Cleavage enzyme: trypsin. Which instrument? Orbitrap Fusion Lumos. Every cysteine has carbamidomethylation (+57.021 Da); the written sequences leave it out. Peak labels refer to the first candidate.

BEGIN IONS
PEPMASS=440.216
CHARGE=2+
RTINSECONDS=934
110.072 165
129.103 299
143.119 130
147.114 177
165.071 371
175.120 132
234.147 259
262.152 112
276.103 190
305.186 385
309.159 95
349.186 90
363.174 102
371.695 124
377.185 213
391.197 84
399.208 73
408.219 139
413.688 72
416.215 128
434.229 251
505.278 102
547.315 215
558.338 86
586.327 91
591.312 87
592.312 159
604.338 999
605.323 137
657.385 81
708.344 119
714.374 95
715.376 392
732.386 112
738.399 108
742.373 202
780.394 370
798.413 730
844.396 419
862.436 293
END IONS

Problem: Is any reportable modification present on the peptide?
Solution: Yes, modified as follows: oxidation on M1.

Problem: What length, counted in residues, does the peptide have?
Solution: It contains 8 residues.

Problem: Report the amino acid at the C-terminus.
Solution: Lysine (K)

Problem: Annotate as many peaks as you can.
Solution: y6 604.338, y7-NH3 715.376, y3 305.186, y1-H2O 129.103, y2 234.147, y4 434.229, y5 547.315, b2 276.103, y1 147.114, precursor-CH4SO++ 408.219, y4-H2O 416.215, y7 732.386, y6-H2O 586.327

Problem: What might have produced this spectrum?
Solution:
1. M(ox)QGLEASK | firm

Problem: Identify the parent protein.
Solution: Citrate transport protein (sea, Q7KSQ0), residues 256 to 263.

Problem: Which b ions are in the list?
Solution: b2.